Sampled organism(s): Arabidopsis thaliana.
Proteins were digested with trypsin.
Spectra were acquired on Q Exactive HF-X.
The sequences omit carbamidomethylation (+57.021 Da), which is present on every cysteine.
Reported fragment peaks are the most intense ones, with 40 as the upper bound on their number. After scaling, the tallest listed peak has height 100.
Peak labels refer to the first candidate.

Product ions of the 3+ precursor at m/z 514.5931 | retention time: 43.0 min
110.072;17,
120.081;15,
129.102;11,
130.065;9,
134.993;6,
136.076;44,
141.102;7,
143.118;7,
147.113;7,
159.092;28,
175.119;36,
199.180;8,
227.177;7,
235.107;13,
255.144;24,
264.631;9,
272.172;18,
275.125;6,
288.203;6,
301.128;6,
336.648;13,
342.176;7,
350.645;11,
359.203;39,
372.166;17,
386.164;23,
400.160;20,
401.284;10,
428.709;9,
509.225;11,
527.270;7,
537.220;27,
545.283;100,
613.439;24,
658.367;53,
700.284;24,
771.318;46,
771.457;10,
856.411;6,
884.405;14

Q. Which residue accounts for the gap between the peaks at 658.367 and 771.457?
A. The gap is 113.090, which matches leucine or isoleucine (L/I), residue mass 113.084.

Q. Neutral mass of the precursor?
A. Take the m/z, subtract 1.00728, multiply what remains by 3, and you get 1540.757 Da.

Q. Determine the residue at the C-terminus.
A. Arginine, symbol R.

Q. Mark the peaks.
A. 175.119 -> y(1) +R, 272.172 -> y(2) +P, 359.203 -> y(3) +S, 545.283 -> y(4) +W, 658.367 -> y(5) +L, 771.457 -> y(6) +I, 400.160 -> b(3) +DFH, 537.220 -> b(4) +H, 700.284 -> b(5) +Y, 350.645 -> b(5)(2+), 771.318 -> b(6) +A, 386.164 -> b(6)(2+), 884.405 -> b(7) +I, 255.144 -> y(2)-NH3, 342.176 -> y(3)-NH3, 527.270 -> y(4)-H2O, 264.631 -> y(4)-NH3(2+), 235.107 -> a(2), 372.166 -> a(3), 509.225 -> a(4), 856.411 -> a(7), 199.180 -> internal-IL-CO, 227.177 -> internal-IL, 275.125 -> internal-HH, 301.128 -> internal-HY, 110.072 -> Imm-H, 120.081 -> Imm-F, 136.076 -> Imm-Y, 159.092 -> Imm-W

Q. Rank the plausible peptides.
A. DFHHYAILWSPR (99%)

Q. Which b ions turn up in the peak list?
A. b3, b4, b5, b6 and b7.

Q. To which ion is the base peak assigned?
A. m/z 545.283 is assigned as y(4), that is, the last 4 residues (WSPR), charge 1+.

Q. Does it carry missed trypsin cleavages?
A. Zero missed sites.